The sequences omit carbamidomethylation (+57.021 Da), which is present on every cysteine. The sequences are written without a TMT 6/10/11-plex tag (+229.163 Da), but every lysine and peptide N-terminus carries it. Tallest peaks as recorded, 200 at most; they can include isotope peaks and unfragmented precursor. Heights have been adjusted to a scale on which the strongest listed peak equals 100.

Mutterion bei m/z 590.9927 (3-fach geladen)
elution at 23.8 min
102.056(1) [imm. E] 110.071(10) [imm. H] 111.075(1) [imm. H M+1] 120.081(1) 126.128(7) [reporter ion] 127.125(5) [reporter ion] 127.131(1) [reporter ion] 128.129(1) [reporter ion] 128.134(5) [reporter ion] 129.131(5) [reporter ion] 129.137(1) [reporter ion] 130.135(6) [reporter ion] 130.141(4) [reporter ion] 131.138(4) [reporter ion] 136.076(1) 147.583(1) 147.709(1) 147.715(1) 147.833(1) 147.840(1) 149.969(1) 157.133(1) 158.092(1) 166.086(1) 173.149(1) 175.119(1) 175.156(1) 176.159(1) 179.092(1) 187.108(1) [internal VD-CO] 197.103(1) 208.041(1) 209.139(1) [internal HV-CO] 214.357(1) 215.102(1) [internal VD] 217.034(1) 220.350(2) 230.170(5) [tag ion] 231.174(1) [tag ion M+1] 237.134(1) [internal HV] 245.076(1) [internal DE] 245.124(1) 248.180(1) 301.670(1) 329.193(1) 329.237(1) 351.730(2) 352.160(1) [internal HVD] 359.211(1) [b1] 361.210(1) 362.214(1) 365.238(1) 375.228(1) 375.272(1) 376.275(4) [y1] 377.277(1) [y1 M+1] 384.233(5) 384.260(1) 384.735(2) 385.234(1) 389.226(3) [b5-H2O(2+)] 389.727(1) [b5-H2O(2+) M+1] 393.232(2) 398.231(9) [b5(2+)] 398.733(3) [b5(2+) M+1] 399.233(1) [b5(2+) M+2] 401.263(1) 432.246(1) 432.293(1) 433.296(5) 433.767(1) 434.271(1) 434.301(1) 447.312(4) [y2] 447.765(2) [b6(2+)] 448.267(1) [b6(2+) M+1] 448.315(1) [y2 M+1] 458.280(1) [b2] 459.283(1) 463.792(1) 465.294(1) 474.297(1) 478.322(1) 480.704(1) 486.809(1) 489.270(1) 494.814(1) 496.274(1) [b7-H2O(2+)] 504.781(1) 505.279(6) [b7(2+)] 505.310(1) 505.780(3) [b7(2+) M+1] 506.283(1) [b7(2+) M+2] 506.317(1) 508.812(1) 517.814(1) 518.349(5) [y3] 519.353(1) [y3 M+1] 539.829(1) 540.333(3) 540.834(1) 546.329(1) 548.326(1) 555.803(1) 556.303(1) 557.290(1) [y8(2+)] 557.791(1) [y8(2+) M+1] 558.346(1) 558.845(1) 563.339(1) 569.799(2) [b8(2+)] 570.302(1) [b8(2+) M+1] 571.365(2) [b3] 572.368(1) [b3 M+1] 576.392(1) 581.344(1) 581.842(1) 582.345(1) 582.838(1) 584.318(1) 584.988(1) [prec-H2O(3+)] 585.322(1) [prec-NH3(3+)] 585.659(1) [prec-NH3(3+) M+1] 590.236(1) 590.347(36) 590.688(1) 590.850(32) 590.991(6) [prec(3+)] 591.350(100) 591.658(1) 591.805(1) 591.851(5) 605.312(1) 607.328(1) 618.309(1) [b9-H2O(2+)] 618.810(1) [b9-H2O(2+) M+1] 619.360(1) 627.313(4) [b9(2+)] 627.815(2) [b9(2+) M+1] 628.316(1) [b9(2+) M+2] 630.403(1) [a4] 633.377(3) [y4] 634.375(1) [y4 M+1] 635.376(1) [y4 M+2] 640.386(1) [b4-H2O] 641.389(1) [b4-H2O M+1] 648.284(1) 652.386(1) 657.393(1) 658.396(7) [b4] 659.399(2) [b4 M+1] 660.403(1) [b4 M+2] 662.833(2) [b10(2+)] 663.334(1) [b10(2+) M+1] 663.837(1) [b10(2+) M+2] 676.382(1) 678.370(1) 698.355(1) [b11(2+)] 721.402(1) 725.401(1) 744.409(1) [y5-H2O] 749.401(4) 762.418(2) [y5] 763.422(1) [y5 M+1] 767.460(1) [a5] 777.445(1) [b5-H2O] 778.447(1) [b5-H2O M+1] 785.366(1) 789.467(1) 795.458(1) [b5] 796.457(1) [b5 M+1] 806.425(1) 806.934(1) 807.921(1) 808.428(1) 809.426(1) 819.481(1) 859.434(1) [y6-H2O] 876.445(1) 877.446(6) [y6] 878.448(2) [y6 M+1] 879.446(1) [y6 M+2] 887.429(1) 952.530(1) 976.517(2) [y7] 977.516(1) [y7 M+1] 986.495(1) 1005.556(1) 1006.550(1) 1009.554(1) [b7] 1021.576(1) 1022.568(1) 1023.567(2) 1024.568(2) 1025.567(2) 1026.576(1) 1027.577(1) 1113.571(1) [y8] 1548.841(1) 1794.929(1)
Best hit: EVLSHVDEDAAK
Reliability: almost certain
PTMs: only the fixed ones; Elemental formula: C71[13C]8H129N17[15N]2O26; Monoisotopic mass: 1769.9565 Da; Error: -0.1 ppm; Bonds covered: 11 of 11; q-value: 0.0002; Protein match: CoA protein activase (DQK91_20115, A0A6P1ZAP5); Residues: 861-872; Species: Oceanidesulfovibrio marinus; Observed mass: 1769.956 Da

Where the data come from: The analysed material came from Oceanidesulfovibrio marinus. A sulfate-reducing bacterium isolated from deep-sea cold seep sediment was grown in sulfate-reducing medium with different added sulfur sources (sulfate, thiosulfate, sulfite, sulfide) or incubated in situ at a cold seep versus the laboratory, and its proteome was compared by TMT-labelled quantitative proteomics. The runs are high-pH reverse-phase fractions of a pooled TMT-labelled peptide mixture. Sample details: run type: fraction series; strain: CS1; material: cells. For digestion, trypsin was used. How were the spectra acquired? On Q Exactive Plus, using HCD.